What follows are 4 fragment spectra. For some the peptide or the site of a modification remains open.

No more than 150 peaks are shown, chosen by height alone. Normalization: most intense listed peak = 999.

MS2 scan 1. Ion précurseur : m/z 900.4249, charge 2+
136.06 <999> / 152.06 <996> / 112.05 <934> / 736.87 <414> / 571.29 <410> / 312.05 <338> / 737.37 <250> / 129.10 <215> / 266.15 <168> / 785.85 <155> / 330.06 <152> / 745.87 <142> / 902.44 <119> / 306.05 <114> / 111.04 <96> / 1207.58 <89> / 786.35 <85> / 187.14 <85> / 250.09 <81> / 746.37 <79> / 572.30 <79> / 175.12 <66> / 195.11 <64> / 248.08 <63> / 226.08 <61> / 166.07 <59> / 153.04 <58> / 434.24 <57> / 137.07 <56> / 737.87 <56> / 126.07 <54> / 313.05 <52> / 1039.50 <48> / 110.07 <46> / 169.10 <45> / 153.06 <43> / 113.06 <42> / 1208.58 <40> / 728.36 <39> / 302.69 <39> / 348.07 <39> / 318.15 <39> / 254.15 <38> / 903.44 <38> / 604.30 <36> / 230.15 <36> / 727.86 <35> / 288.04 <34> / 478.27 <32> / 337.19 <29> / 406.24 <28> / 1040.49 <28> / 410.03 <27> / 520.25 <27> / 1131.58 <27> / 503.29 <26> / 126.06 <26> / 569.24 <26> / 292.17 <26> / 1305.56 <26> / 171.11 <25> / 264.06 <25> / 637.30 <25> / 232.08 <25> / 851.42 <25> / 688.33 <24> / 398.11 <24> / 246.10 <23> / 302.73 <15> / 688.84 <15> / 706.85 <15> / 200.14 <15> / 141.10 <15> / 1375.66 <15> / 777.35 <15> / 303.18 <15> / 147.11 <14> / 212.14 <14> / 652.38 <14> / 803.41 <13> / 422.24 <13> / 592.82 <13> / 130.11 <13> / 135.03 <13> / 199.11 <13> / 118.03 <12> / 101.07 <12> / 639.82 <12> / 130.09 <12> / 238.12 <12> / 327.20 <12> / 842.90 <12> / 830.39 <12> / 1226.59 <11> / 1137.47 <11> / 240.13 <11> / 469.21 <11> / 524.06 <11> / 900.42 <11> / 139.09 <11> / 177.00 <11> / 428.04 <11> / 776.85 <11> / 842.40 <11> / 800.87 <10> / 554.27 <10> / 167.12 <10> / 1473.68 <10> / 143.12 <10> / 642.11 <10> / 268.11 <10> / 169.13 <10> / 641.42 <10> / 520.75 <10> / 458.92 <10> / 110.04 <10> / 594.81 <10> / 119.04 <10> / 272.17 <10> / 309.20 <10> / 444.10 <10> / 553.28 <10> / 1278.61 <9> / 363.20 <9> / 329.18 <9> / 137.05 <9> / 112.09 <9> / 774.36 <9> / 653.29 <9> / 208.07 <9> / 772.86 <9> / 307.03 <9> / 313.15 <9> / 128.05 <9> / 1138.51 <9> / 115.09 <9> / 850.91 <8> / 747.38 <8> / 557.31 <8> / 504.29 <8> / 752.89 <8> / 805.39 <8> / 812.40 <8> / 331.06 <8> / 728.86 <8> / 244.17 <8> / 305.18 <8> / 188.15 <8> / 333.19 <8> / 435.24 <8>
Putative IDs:
1. TKPPAPAPS[Phospho]GSGTPGNQR 35%
2. TKPPAPAPSGSGT[Phospho]PGNQR 30%
3. TKPPAPAPSGS[Phospho]GTPGNQR 25%
Source protein: SWI-SNF complex subunit (snf5, Q7RXT7)
Location: 575-592
Peak labels (first sequence): y1 (175.12) | y2 (303.18) | y5 (571.29) | y11 (1137.47) | y11++ (569.24) | y13 (1305.56) | y13++ (653.29) | y15 (1473.68) | y16++ (785.85) | b2 (230.15) | b3 (327.20) | y5-NH3 (554.27) | y11-H3PO4 (1039.50) | y11-H3PO4++ (520.25) | y13-H3PO4 (1207.58) | y13-H3PO4++ (604.30) | y14-H3PO4 (1278.61) | y14-H3PO4++ (639.82) | y15-H3PO4 (1375.66) | y15-H3PO4++ (688.33) | y16-H3PO4++ (736.87) | y16-H2O++ (776.85) | y16-NH3++ (777.35) | b2-H2O (212.14) | b3-H2O (309.20) | b4-H2O (406.24) | b5-NH3 (478.27) | b13-H3PO4 (1131.58) | internal-APA (240.13) | internal-PPA (266.15) | internal-GTPG (313.15) | internal-PAPA (337.19) | internal-PPAP (363.20) | internal-PPAPA (434.24) | immonium Q (101.07) | immonium R-NH3 (112.09) | internal-PPAPA M+1 (435.24) | y11-H3PO4++ M+1 (520.75) | y5 M+1 (572.30) | y16-H3PO4++ M+1 (737.37) | y16-H3PO4++ M+2 (737.87) | y16++ M+1 (786.35) | y13-H3PO4 M+1 (1208.58)

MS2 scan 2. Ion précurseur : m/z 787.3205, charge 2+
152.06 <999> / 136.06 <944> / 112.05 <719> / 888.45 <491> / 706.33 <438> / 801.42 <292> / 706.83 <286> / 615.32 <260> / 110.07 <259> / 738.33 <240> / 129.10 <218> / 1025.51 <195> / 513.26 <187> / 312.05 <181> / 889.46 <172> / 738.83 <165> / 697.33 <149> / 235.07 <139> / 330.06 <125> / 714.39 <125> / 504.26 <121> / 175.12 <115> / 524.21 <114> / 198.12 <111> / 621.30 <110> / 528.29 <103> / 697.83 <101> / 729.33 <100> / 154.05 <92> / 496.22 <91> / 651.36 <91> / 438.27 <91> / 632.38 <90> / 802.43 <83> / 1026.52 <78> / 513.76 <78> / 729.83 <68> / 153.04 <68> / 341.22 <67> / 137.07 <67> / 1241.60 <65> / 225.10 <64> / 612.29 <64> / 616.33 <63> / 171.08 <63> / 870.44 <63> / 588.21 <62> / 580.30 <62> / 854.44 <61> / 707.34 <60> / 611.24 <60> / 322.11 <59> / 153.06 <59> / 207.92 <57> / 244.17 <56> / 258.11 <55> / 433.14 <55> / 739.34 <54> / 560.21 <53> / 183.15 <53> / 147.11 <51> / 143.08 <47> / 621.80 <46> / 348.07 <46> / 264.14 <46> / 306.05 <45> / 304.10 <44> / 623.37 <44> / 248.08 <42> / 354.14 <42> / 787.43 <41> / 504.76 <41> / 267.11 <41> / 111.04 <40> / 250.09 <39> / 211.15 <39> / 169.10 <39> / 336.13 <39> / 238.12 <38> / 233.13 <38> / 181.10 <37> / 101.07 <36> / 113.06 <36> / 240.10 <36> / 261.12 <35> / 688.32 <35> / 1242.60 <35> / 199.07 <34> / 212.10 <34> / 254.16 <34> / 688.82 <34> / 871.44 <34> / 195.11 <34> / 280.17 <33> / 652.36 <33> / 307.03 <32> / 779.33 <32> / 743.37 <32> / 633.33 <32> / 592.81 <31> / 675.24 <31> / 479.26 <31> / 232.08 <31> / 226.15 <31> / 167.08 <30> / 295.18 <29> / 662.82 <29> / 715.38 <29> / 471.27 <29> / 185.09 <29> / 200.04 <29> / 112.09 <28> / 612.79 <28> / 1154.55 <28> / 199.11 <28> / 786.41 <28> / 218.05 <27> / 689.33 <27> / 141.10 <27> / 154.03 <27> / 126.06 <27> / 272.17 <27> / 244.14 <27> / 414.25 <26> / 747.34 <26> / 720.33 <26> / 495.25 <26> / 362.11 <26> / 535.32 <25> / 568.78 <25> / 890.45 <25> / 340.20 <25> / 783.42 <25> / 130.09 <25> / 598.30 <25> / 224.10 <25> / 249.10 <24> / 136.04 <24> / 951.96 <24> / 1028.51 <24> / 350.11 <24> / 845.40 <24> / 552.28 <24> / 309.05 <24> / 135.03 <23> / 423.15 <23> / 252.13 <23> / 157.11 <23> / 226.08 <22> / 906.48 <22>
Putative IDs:
1. SM[Oxidation]SEHSSVSGGGLS[Phospho]R 98%
Elemental formula: C57H97N20O28PS
Error: +1.6 ppm
Source protein: Protein YOP1 (NCU05521, V5ILG0)
Location: 309-323
Peak labels: y1 (175.12) | b2 (235.07) | b3 (322.11) | b5 (588.21) | b6 (675.24) | y1-H2O (157.11) | y2-H3PO4 (244.14) | y4-H3PO4 (414.25) | y5-H3PO4 (471.27) | y6-H3PO4 (528.29) | y7-H3PO4 (615.32) | y8-H3PO4 (714.39) | y9-H3PO4 (801.42) | y10-H3PO4 (888.45) | y11-H3PO4 (1025.51) | y11-H3PO4++ (513.26) | y12-H3PO4 (1154.55) | y13-H3PO4 (1241.60) | y13-H3PO4++ (621.30) | b2-CH4SO (171.08) | b3-CH4SO (258.11) | b3-H2O (304.10) | b4-H2O (433.14) | b5-CH4SO (524.21) | b6-CH4SO (611.24) | precursor-H3PO4++ (738.33) | internal-SEH-H2O (336.13) | internal-SEH (354.14) | immonium H (110.07) | immonium R-NH3 (112.09) | y11-H3PO4++ M+1 (513.76) | y7-H3PO4 M+1 (616.33) | y13-H3PO4++ M+1 (621.80) | precursor-H3PO4++ M+1 (738.83) | y9-H3PO4 M+1 (802.43) | y10-H3PO4 M+1 (889.46) | y11-H3PO4 M+1 (1026.52) | y13-H3PO4 M+1 (1242.60)

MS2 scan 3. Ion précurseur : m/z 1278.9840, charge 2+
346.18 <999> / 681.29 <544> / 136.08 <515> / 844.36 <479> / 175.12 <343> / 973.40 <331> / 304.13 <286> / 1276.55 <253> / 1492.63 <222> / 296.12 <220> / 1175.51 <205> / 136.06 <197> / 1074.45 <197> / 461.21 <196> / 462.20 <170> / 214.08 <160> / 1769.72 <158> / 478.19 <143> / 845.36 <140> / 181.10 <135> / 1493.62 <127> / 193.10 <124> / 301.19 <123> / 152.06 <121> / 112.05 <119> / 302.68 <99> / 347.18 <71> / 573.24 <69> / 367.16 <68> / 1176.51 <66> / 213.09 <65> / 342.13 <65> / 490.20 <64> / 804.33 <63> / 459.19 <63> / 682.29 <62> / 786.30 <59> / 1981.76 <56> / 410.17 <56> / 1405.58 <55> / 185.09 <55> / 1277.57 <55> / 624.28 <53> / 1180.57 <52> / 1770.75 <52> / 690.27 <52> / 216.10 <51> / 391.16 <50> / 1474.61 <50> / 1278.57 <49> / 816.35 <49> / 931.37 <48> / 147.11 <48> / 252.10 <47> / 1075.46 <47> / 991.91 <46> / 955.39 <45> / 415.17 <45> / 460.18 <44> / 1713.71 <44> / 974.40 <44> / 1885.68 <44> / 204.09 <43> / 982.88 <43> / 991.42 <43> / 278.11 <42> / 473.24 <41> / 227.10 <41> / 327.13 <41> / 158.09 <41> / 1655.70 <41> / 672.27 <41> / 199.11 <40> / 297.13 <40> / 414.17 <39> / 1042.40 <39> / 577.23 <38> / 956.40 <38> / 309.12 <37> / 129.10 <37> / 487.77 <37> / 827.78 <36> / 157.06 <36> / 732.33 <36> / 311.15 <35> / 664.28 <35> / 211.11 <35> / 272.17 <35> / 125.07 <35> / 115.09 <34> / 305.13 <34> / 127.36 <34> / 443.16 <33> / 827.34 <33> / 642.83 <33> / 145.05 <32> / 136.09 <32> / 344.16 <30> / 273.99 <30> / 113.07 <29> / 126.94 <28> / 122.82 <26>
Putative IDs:
1. SSGYT[Phospho]PDGGYSETTTEYGYDGNR 85%
2. SS[Phospho]GYTPDGGYSETTTEYGYDGNR 5%
3. S[Phospho]SGYTPDGGYSETTTEYGYDGNR 5%
Elemental formula: C104H146N27O47P
Error: -2.6 ppm
Source protein: NIMA-interacting protein TinC (NCU03125, Q7SFX0)
Location: 653-675
Peak labels (first sequence): y1 (175.12) | y3 (346.18) | y4 (461.21) | y5 (624.28) | y6 (681.29) | y7 (844.36) | y8 (973.40) | y9 (1074.45) | y10 (1175.51) | y11 (1276.55) | y12 (1405.58) | y13 (1492.63) | y14 (1655.70) | y16 (1769.72) | y18++ (991.42) | y1-NH3 (158.09) | y6-NH3 (664.28) | y7-NH3 (827.34) | y8-H2O (955.39) | y13-H2O (1474.61) | y18-NH3++ (982.88) | b2-H2O (157.06) | b3-H2O (214.08) | b5-H3PO4 (478.19) | b7-H3PO4 (690.27) | b9-H3PO4 (804.33) | internal-PD-CO (185.09) | internal-PD (213.09) | internal-GGY (278.11) | internal-PDGG (327.13) | immonium Y (136.08) | y3 M+1 (347.18) | y6 M+1 (682.29) | y7 M+1 (845.36) | y8-H2O M+1 (956.40) | y8 M+1 (974.40) | y9 M+1 (1075.46) | y10 M+1 (1176.51) | y13 M+1 (1493.62)

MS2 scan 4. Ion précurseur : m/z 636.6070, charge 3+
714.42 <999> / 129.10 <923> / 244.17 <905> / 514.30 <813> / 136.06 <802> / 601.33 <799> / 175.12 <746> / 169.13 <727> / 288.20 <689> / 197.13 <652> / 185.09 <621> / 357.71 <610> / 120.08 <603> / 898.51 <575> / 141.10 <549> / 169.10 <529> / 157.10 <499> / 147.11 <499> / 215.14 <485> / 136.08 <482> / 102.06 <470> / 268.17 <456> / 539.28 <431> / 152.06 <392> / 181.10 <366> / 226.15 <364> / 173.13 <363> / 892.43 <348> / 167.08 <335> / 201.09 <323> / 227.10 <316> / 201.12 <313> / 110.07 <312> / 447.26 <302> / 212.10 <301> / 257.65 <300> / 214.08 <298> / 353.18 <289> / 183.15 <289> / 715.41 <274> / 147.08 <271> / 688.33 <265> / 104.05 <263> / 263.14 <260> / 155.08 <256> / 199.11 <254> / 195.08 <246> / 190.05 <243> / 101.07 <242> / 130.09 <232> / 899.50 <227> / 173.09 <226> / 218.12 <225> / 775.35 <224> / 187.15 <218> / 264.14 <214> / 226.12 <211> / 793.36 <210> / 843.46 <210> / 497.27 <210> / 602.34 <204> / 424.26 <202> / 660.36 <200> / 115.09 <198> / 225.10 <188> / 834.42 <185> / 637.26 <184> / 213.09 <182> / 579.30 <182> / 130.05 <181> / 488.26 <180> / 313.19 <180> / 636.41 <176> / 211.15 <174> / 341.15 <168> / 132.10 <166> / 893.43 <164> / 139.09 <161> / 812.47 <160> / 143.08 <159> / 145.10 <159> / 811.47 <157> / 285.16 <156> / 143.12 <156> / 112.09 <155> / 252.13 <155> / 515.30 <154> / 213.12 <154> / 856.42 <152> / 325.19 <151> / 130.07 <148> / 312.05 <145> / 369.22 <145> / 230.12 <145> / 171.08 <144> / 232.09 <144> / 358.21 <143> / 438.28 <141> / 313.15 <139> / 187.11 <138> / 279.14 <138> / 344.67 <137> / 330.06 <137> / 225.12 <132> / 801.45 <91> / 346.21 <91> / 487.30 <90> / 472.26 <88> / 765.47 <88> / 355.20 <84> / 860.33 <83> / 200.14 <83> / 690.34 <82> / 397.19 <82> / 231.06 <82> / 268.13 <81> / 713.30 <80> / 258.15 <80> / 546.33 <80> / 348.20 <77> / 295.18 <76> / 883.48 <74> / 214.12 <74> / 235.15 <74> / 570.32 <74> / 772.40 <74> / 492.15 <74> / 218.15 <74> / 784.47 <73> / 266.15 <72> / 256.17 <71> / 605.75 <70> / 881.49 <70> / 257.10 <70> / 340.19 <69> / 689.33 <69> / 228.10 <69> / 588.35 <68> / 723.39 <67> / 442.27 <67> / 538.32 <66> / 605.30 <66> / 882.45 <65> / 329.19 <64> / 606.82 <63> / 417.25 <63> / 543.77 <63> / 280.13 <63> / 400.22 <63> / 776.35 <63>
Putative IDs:
1. SGTTT[Phospho]PS[Phospho]TTAELSPEIR 10%
2. SGTT[Phospho]T[Phospho]PSTTAELSPEIR 10%
3. SGTTT[Phospho]PSTT[Phospho]AELSPEIR 10%
4. SGTTT[Phospho]PST[Phospho]TAELSPEIR 10%
5. anything else 60%
Peak labels (first sequence): y1 (175.12) | y2 (288.20) | y3 (417.25) | y4 (514.30) | y4++ (257.65) | y5 (601.33) | y6 (714.42) | y6++ (357.71) | y7 (843.46) | y3-NH3 (400.22) | y4-NH3 (497.27) | b3-H2O (228.10) | a3 (218.12) | immonium E (102.06) | immonium R-NH3 (112.09) | y4++ M+1 (258.15) | y6++ M+1 (358.21) | y4 M+1 (515.30) | y5 M+1 (602.34)

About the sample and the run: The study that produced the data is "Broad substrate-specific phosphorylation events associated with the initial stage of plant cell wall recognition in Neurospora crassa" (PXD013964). Source organism: Neurospora crassa. The peptides come from proteins digested with trypsin. Recorded on Q Exactive.